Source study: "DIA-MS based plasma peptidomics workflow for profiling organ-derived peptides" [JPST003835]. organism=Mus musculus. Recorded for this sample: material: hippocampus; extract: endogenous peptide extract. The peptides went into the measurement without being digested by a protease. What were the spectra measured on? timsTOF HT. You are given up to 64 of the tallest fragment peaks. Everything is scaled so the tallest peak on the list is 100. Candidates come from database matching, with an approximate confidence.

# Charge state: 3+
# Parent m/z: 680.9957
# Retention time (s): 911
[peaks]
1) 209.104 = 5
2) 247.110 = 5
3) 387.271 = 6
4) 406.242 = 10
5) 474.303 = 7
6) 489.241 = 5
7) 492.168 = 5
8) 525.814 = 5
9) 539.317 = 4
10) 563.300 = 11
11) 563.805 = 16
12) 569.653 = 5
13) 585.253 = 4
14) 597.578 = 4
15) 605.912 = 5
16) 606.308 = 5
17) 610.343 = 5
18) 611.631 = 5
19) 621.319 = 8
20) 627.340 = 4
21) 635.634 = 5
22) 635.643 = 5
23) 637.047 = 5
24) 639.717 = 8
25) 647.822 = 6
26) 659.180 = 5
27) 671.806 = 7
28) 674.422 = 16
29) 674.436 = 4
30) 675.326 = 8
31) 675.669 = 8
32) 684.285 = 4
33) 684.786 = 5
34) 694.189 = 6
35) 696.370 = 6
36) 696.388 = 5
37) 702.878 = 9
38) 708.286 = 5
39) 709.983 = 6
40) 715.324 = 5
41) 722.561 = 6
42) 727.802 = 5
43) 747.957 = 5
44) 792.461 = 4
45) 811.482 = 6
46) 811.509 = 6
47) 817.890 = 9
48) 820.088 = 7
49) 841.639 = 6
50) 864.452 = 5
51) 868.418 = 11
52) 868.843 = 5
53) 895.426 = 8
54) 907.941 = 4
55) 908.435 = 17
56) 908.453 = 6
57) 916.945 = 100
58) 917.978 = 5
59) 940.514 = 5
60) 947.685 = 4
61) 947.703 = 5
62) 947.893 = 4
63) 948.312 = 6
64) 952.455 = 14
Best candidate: HAPTGSYSDGQEHSISLVR, probability 0.99
PTMs: none
Molecular formula: C86H133N27O31
Backbone bonds with an ion: 11 of 18
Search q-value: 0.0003
Observed mass: 2039.965 Da
Order not shown by the fragments: G5-D9, G10-Q11, L17-R19
Identified fragments: 209.104 is b2; 387.271 is y3; 406.242 is y7++; 474.303 is y4; 563.300 is y10++; 611.631 is y17+++; 674.422 is y6; 675.326 is precursor-NH3+++; 684.285 is b13++; 684.786 is b13++ M+1; 727.802 is b14++; 811.482 is y7; 817.890 is y15++; 868.418 is y16++; 907.941 is y17-H2O++; 908.435 is y17-NH3++; 916.945 is y17++; 940.514 is y8; 952.455 is y18++